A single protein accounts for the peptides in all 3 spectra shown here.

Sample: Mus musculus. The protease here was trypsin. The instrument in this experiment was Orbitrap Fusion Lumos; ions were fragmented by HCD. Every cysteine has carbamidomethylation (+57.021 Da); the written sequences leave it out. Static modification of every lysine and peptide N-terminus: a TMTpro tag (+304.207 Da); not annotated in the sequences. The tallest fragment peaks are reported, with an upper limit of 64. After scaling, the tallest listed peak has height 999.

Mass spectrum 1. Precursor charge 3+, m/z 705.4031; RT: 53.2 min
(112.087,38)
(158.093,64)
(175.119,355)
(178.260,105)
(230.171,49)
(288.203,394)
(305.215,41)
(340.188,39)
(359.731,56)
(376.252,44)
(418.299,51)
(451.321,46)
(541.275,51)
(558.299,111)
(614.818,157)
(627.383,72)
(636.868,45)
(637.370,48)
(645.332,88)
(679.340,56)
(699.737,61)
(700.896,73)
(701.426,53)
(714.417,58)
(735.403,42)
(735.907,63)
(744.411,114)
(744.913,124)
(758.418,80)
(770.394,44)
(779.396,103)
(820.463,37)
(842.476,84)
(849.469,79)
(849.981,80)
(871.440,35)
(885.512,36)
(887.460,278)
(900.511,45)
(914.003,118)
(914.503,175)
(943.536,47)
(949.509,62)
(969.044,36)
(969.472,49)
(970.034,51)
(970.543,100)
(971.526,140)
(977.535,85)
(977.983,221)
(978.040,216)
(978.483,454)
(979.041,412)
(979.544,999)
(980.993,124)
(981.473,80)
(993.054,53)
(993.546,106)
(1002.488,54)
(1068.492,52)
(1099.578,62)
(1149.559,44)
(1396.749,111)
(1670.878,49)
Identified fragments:
- y1, 175.119
- y2, 288.203
- y5, 627.383
- y6, 714.417
- y7, 842.476
- y8, 971.526
- y9, 1099.578
- y12, 1396.749
- b1, 418.299
- b4(2+), 359.731
- b9(2+), 636.868
- b10(2+), 700.896
- b11(2+), 744.411
- b14(2+), 914.003
- b15(2+), 970.543
- y1-NH3, 158.093
- b4-NH3, 701.426
- b6-NH3, 885.512
- b11-H2O(2+), 735.403
- int. PLE, 340.188
- imm. R-NH3, 112.087
- intact tag, 305.215
- b9(2+) M+1, 637.370
- b11-H2O(2+) M+1, 735.907
- b11(2+) M+1, 744.913
- b14(2+) M+1, 914.503
Peptide: LGSRPSIQEQSPLELR
Chance of being right: 0.99
Probably mixed in: AFTGREFDELSPSAQR [z=3] - y5 558.299, y6 645.332, y7 758.418, y8 887.460, y9 1002.488, y10 1149.559

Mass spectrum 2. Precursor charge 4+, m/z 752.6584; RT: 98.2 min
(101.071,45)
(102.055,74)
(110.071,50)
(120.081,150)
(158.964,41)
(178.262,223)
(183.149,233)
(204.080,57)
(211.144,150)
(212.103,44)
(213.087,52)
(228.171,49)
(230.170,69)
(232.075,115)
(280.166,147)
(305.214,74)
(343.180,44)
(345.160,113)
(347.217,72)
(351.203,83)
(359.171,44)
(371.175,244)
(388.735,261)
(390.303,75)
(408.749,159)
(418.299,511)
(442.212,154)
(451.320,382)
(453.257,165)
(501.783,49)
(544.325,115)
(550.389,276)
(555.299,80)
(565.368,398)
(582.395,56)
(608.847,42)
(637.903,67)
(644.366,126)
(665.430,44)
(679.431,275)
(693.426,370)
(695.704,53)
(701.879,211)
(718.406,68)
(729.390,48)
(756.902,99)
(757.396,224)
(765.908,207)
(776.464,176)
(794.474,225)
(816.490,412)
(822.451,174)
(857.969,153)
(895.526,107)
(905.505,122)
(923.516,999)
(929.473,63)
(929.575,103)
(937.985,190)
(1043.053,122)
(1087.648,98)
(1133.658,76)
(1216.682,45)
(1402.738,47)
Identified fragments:
- y1, 451.320
- y2, 550.389
- y3, 679.431
- y4, 816.490
- y4(2+), 408.749
- y5, 929.575
- y7, 1087.648
- y7(2+), 544.325
- y8, 1216.682
- y8(2+), 608.847
- y9(2+), 644.366
- y10, 1402.738
- y10(2+), 701.879
- y11(2+), 765.908
- y12(2+), 822.451
- y13(2+), 857.969
- y14(2+), 937.985
- y16(2+), 1043.053
- y16(3+), 695.704
- b1, 418.299
- b2, 565.368
- b3, 693.426
- b4, 794.474
- b5, 923.516
- b7, 1133.658
- y11-H2O(2+), 756.902
- y11-NH3(2+), 757.396
- y14-NH3(2+), 929.473
- b4-H2O, 776.464
- b5-H2O, 905.505
- a1, 390.303
- a3, 665.430
- a5, 895.526
- int. PL-CO, 183.149
- int. CA-CO, 204.080
- int. PL, 211.144
- int. CA, 232.075
- int. LCA, 345.160
- int. PLC, 371.175
- int. PLCA, 442.212
- int. PLCAI, 555.299
- imm. Q, 101.071
- imm. E, 102.055
- imm. H, 110.071
- imm. F, 120.081
- intact tag, 305.214
Peptide: LFQTEPLCAIQDAEGTIHEVK
Chance of being right: 0.99

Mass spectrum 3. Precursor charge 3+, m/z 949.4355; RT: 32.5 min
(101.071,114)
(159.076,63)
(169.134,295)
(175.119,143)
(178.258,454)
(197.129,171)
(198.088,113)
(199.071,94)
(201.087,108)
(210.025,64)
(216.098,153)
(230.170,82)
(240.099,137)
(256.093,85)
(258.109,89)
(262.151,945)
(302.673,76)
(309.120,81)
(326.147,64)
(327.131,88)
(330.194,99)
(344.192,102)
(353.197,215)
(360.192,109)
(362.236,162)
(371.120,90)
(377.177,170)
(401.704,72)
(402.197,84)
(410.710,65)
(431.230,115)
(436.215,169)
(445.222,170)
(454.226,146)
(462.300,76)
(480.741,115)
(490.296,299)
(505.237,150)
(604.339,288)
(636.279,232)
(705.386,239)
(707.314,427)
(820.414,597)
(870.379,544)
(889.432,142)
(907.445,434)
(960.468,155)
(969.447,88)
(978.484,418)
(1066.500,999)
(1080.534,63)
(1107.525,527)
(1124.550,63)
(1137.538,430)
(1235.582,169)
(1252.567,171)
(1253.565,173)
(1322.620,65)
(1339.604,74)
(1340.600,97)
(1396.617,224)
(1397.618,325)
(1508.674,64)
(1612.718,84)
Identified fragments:
- y1, 175.119
- y2, 262.151
- y3, 377.177
- y4, 505.237
- y5, 636.279
- y6, 707.314
- y7, 870.379
- y8, 969.447
- y9, 1066.500
- y10, 1137.538
- y11, 1252.567
- y12, 1339.604
- y13, 1396.617
- b1, 362.236
- b2, 490.296
- b3, 604.339
- b4, 705.386
- b5, 820.414
- b6, 907.445
- b7, 978.484
- b8, 1107.525
- b9, 1235.582
- b10, 1322.620
- b6-H2O, 889.432
- b7-H2O, 960.468
- a2, 462.300
- int. SA, 159.076
- int. PV-CO, 169.134
- int. PV, 197.129
- int. NT-H2O, 198.088
- int. AE, 201.087
- int. NT, 216.098
- int. EQ-H2O, 240.099
- int. EQ, 258.109
- int. PVY, 360.192
- int. APVY, 431.230
- imm. Q, 101.071
- y11 M+1, 1253.565
- y12 M+1, 1340.600
- y13 M+1, 1397.618
Peptide: GQNTDSAEQSQGSDAPVYAMQDSR
Chance of being right: 0.99

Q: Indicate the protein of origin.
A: Xin actin-binding repeat-containing protein 1 (Xirp1, O70373).

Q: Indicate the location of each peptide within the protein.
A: LGSRPSIQEQSPLELR (203-218), LFQTEPLCAIQDAEGTIHEVK (234-254), GQNTDSAEQSQGSDAPVYAMQDSR (471-494).

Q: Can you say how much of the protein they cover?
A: Sequence coverage: 61/1129 residues, 5%.